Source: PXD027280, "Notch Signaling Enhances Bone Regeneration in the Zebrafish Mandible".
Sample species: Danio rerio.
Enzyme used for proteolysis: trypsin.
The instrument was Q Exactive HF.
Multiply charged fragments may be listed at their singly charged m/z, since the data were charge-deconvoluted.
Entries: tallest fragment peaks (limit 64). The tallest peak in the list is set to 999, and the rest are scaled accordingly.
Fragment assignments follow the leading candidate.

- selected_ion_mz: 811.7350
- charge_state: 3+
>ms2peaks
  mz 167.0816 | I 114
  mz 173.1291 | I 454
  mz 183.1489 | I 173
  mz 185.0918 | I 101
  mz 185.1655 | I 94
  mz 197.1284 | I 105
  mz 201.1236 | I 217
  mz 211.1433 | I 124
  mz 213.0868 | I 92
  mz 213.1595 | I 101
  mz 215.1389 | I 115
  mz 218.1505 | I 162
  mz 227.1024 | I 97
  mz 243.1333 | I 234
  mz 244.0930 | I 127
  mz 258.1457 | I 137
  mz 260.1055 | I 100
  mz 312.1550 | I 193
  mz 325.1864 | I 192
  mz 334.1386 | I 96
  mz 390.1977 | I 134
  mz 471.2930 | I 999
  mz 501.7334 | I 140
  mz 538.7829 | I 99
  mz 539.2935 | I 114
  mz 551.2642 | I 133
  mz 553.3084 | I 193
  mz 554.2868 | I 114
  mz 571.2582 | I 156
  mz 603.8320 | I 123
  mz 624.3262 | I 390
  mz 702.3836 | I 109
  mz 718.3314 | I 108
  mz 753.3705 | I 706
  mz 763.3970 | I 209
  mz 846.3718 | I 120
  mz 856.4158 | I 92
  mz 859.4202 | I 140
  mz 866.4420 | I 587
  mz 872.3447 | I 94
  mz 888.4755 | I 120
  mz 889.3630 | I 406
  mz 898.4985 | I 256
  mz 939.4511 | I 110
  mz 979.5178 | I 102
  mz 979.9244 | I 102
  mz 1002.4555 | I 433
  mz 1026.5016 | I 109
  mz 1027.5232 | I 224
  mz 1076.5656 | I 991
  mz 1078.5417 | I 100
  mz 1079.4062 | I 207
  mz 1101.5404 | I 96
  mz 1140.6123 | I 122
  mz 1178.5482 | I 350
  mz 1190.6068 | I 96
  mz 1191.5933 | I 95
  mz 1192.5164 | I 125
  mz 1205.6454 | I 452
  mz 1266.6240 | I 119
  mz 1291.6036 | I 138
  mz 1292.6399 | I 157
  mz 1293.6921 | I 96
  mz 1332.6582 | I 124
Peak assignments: y2 +AK (218.1505), y4 +GN[Deamidated] (390.1977), y8 (866.4420), y9 +L (979.5178), y10 +P (1076.5656), y10(2+) (538.7829), y11 +N (1190.6068), y13 +AA (1332.6582), b2 +MQ (260.1055), b8 (889.3630), b9 +I (1002.4555), b10 +V (1101.5404), y2-NH3 (201.1236), y21-H2O(2+) (1078.5417), b8-NH3 (872.3447), int GN[Deamidated]A (244.0930), int GSL (258.1457), int NPL (325.1864)
Ranked matches:
* MQGSLEDQIVAANPLLEAYGN[Deamidated]AK: 85%
Modified residues: deamidation on N21
Monoisotopic mass: 2432.1893 Da
Precursor mass error: -2.5 ppm
Intensity explained: 32%
Bond coverage: 10 of 22
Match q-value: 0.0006
Source protein: Myosin heavy chain, fast skeletal muscle (myhz1.1l, A0A8M9PJW6)
Location: 214-236
Taxon: Danio rerio